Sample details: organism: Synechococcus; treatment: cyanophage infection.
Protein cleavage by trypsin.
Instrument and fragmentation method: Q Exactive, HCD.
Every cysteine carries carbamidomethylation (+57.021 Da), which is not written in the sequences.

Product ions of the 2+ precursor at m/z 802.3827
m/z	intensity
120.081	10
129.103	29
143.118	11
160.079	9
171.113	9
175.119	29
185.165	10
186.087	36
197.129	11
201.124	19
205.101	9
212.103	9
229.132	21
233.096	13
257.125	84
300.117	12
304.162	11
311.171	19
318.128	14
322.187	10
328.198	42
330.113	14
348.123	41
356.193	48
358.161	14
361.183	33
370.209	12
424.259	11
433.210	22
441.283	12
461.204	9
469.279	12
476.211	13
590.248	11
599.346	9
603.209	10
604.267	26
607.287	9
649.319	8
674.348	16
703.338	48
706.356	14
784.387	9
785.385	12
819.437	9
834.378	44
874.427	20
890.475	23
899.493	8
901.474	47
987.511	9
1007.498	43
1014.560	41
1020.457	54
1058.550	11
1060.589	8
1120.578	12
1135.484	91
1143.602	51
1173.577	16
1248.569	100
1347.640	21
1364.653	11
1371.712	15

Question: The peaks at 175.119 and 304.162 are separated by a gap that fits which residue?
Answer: With a residue mass of 129.043, glutamate (E) matches the gap of 129.043.

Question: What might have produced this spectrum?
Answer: GGAAVLDWMVQDGER
P(correct): 99%

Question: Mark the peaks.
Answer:
int. AV-CO	143.118
int. AV	171.113
y(1)	175.119
b(3)	186.087
a(4)	229.132
b(4)	257.125
y(2)	304.162
int. WM	318.128
a(5)	328.198
b(5)	356.193
y(3)	361.183
a(6)	441.283
b(6)	469.279
y(4)	476.211
y(5)	604.267
y(6)	703.338
y(7)	834.378
y(8)	1020.457
y(9)	1135.484
y(10)	1248.569
y(11)	1347.640

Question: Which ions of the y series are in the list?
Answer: y1, y2, y3, y4, y5, y6, y7, y8, y9, y10 and y11.